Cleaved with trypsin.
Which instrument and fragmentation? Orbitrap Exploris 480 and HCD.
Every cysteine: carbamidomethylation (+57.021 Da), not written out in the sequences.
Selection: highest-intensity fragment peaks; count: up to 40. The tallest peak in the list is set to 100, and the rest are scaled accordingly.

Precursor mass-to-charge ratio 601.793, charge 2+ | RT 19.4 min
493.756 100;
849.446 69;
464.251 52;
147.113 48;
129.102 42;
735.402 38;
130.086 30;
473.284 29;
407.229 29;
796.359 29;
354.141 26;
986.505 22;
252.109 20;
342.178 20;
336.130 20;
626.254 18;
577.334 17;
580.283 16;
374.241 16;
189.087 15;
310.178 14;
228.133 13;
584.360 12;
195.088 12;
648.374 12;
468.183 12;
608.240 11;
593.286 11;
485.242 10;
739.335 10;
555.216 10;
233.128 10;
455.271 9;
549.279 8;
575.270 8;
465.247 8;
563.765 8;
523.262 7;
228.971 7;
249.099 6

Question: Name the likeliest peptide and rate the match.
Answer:
1. SQ[Deamidated]HNSALGPYK (prob. 98%)

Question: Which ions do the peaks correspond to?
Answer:
mz,ion
147.11,y1 +K
310.18,y2 +Y
407.23,y3 +P
464.25,y4 +G
577.33,y5 +L
648.37,y6 +A
735.40,y7 +S
849.45,y8 +N
986.51,y9 +H
493.76,y9²⁺
354.14,b3 +SQ[Deamidated]H
468.18,b4 +N
555.22,b5 +S
626.25,b6 +A
739.34,b7 +L
796.36,b8 +G
129.10,y1-H2O
130.09,y1-NH3
485.24,y9-NH3²⁺
336.13,b3-H2O
608.24,b6-H2O
189.09,a2
593.29,p-NH3²⁺
252.11,int(HN)